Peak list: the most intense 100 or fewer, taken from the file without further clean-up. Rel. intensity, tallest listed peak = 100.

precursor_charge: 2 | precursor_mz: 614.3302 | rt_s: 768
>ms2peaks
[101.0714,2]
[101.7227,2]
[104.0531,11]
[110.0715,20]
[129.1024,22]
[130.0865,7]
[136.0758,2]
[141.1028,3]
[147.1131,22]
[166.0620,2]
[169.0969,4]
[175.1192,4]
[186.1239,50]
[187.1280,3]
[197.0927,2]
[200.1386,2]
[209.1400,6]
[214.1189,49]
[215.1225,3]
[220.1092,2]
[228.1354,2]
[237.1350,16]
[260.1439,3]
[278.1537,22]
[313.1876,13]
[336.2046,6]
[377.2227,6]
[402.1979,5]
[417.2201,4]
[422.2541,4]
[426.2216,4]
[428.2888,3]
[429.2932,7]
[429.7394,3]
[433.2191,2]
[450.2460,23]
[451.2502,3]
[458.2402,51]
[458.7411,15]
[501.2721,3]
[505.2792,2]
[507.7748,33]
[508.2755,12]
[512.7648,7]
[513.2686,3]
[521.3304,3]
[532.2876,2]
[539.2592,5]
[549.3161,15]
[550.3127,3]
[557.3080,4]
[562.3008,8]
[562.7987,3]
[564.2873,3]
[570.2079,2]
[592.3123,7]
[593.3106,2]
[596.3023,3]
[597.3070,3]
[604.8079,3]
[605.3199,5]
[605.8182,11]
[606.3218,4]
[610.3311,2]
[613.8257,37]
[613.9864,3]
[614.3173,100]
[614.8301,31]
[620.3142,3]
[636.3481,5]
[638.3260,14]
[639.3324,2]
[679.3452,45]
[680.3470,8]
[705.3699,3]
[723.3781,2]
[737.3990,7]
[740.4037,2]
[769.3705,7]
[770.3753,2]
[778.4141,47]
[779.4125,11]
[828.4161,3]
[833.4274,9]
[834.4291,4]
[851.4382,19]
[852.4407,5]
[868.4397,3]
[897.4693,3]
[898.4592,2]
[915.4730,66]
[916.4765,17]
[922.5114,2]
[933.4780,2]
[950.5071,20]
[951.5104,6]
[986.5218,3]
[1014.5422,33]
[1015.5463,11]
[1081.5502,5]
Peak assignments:
147.1131 → y1
278.1537 → y2
377.2227 → y3
505.2792 → y4
592.3123 → y5
679.3452 → y6
778.4141 → y7
915.4730 → y8
458.2402 → y8++
1014.5422 → y9
507.7748 → y9++
557.3080 → y10++
214.1189 → b2
313.1876 → b3
450.2460 → b4
549.3161 → b5
636.3481 → b6
723.3781 → b7
851.4382 → b8
426.2216 → b8++
950.5071 → b9
1081.5502 → b10
129.1024 → y1-H2O
130.0865 → y1-NH3
260.1439 → y2-H2O
897.4693 → y8-H2O
197.0927 → b2-NH3
433.2191 → b4-NH3
532.2876 → b5-NH3
705.3699 → b7-H2O
833.4274 → b8-H2O
417.2201 → b8-H2O++
933.4780 → b9-NH3
186.1239 → a2
422.2541 → a4
922.5114 → a9
605.3199 → parent-H2O++
605.8182 → parent-NH3++
200.1386 → QV-CO internal
209.1400 → VH-CO internal
228.1354 → QV internal
237.1350 → VH internal
336.2046 → VVH internal
402.1979 → VSSQ internal
101.0714 → imm Q
104.0531 → imm M
110.0715 → imm H
187.1280 → a2 M+1
215.1225 → b2 M+1
451.2502 → b4 M+1
458.7411 → y8++ M+1
508.2755 → y9++ M+1
593.3106 → y5 M+1
606.3218 → parent-NH3++ M+1
680.3470 → y6 M+1
779.4125 → y7 M+1
834.4291 → b8-H2O M+1
852.4407 → b8 M+1
916.4765 → y8 M+1
951.5104 → b9 M+1
1015.5463 → y9 M+1
ID: NVVHVSSQVMK
How sure: 99%
Mods: none
Molecular formula: C52H90N16O16S
Monoisotopic mass: 1226.6441 Da
Matched intensity: 73%
Source protein: 60S ribosome subunit biogenesis protein NIP7 (MMP0016, Q6M1A1)
Location: 43-53
Order not shown by the fragments: none

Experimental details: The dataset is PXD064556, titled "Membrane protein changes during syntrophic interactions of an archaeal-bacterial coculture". Species in the dataset: Nitratidesulfovibrio vulgaris str. Hildenborough and Methanococcus maripaludis S2. Sample details: treatment: monoculture; material: whole cells; medium: CCMA medium, anaerobic, 37 °C; time: stationary phase. The proteins had been digested by trypsin. Peptides were fragmented with HCD and the spectra were recorded on Orbitrap Exploris 480.